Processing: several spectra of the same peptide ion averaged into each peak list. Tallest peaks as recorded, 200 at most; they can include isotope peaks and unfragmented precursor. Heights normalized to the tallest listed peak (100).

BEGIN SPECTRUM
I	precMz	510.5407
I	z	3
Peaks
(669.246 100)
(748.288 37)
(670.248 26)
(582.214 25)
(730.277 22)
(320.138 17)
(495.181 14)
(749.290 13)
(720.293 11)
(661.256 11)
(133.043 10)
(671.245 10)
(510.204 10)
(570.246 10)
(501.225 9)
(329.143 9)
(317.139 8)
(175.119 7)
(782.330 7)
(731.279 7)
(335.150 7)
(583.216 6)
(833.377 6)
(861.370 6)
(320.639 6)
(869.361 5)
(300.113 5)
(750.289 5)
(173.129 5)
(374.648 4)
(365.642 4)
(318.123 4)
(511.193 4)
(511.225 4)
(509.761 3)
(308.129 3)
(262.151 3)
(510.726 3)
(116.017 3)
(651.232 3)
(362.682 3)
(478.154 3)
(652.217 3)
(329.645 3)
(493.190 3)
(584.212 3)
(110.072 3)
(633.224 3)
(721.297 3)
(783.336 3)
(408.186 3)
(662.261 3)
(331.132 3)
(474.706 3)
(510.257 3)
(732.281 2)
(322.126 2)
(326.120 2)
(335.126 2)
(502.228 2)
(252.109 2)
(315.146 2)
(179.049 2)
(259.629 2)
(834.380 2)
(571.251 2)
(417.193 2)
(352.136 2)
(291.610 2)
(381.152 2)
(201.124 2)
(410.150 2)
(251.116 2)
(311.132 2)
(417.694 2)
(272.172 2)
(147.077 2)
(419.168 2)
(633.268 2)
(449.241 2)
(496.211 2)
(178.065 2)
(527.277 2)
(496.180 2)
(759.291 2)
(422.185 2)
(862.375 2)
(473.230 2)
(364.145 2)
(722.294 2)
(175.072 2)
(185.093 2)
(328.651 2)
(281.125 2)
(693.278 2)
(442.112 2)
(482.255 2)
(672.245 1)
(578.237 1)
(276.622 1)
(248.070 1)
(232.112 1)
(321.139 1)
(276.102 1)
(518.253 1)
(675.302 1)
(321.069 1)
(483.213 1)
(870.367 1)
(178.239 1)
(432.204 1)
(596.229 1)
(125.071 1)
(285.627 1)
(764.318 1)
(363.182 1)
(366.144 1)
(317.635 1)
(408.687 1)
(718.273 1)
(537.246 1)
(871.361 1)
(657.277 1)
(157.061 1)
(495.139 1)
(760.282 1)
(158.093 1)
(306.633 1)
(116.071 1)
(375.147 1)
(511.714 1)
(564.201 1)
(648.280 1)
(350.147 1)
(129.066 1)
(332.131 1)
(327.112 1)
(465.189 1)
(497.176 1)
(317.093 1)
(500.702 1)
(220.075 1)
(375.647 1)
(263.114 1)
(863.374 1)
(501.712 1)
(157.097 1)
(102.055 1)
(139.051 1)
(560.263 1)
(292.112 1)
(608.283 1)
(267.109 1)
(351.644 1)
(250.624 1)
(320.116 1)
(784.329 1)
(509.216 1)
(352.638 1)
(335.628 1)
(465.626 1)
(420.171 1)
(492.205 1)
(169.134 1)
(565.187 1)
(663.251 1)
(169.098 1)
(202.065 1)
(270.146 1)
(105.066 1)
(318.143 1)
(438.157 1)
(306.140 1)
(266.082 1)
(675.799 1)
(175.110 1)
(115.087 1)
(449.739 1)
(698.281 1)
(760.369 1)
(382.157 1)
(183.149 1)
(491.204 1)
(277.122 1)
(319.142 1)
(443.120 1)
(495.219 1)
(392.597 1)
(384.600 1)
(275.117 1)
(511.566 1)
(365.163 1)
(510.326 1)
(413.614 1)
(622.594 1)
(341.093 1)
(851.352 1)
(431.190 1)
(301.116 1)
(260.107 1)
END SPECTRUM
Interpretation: C[+57.0215]RPSC[+57.0215]SISSC[+57.0215]C[+57.0215]R [99%]
Mods: carbamidomethylation on C1, carbamidomethylation on C5, carbamidomethylation on C10 and carbamidomethylation on C11
Chemical formula: C55H96N22O21S4
Calculated mass: 1528.6003 Da
Cleavages seen: 9 of 11
Annotated peaks:
m/z 175.12: y1+
m/z 335.15: y2+
m/z 495.18: y3+
m/z 582.21: y4+
m/z 291.61: y4++
m/z 669.25: y5+
m/z 335.13: y5++
m/z 782.33: y6+
m/z 869.36: y7+
m/z 317.14: b2+
m/z 501.23: b4+
m/z 251.12: b4++
m/z 661.26: b5+
m/z 331.13: b5++
m/z 748.29: b6+
m/z 374.65: b6++
m/z 861.37: b7+
m/z 431.19: b7++
m/z 474.71: b8++
m/z 158.09: y1-NH3+
m/z 318.12: y2-NH3+
m/z 478.15: y3-NH3+
m/z 564.20: y4-H2O+
m/z 565.19: y4-NH3+
m/z 651.23: y5-H2O+
m/z 652.22: y5-NH3+
m/z 326.12: y5-H2O++
m/z 764.32: y6-H2O+
m/z 851.35: y7-H2O+
m/z 300.11: b2-NH3+
m/z 483.21: b4-H2O+
m/z 322.13: b5-H2O++
m/z 730.28: b6-H2O+
m/z 365.64: b6-H2O++
m/z 422.19: b7-H2O++
m/z 133.04: a1+
m/z 473.23: a4+
m/z 633.27: a5+
m/z 720.29: a6+
m/z 833.38: a7+
m/z 147.08: int SS-CO
m/z 157.06: int SS-H2O
m/z 157.10: int PS-CO
m/z 173.13: int SI-CO
m/z 175.07: int SS
m/z 185.09: int PS
m/z 201.12: int SI
m/z 220.08: int SC[+57.0215]-CO
m/z 248.07: int SC[+57.0215]
m/z 321.07: int C[+57.0215]C[+57.0215]
m/z 495.14: int SSC[+57.0215]C[+57.0215]
m/z 292.11: y4++ 13C
m/z 301.12: b2-NH3+ 13C
m/z 318.14: b2+ 13C
m/z 335.63: y5++ 13C
m/z 366.14: b6-H2O++ 13C
m/z 375.15: b6++ 13C
m/z 375.65: b6++ 13C2
m/z 496.18: y3+ 13C
m/z 497.18: y3+ 13C2
m/z 502.23: b4+ 13C
m/z 583.22: y4+ 13C
m/z 584.21: y4+ 13C2
m/z 662.26: b5+ 13C
m/z 670.25: y5+ 13C
m/z 671.25: y5+ 13C2
m/z 672.25: y5+ 13C3
m/z 721.30: a6+ 13C
m/z 722.29: a6+ 13C2
m/z 731.28: b6-H2O+ 13C
m/z 732.28: b6-H2O+ 13C2
m/z 749.29: b6+ 13C
m/z 750.29: b6+ 13C2
m/z 783.34: y6+ 13C
m/z 784.33: y6+ 13C2
m/z 834.38: a7+ 13C
m/z 862.38: b7+ 13C
m/z 863.37: b7+ 13C2
m/z 870.37: y7+ 13C
m/z 871.36: y7+ 13C2

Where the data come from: The sample under study is from Homo sapiens. Fragmentation method: HCD.